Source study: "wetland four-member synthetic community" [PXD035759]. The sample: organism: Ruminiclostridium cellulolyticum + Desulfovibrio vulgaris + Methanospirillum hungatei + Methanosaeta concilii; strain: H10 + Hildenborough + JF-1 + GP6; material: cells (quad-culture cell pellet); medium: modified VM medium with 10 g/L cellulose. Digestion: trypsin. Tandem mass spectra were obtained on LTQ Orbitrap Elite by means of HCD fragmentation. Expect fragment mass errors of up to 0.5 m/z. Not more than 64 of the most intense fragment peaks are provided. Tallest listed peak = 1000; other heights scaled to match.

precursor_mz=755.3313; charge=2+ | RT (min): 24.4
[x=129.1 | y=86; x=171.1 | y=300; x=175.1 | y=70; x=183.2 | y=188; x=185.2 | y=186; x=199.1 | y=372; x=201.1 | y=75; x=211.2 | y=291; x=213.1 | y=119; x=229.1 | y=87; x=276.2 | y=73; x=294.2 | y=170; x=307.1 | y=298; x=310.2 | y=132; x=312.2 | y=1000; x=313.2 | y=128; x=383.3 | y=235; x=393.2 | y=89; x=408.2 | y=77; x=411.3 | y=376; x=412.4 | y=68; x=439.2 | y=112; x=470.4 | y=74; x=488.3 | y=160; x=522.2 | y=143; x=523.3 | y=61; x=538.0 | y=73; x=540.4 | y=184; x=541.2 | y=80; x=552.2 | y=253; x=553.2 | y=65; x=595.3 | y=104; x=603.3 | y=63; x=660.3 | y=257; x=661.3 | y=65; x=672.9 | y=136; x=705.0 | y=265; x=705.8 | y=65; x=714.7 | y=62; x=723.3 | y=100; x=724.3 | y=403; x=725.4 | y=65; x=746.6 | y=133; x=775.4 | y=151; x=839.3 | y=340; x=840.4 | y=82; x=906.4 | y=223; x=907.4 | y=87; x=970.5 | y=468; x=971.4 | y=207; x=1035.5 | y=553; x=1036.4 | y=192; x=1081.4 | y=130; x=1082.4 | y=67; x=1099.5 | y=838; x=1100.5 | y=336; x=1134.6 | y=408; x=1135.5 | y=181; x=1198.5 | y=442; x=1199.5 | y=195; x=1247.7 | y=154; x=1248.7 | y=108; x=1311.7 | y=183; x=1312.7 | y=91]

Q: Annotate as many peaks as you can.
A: 171.1 is a2; 175.1 is y1; 199.1 is b2; 276.2 is y2; 294.2 is b3-18; 312.2 is b3; 383.3 is a4; 411.3 is b4; 412.4 is b4 M+1; 540.4 is b5; 541.2 is b5 M+1; 552.2 is y4; 553.2 is y4 M+1; 705.0 is y12^2; 724.3 is y6; 725.4 is y6 M+1; 746.6 is precursor-18^2; 839.3 is y7; 840.4 is y7 M+1; 970.5 is y8; 971.4 is y8 M+1; 1081.4 is y9-18; 1099.5 is y9; 1100.5 is y9 M+1; 1198.5 is y10; 1199.5 is y10 M+1; 1311.7 is y11; 1312.7 is y11 M+1

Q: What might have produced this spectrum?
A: TPLVEMDGDEM(ox)TR
How sure: very high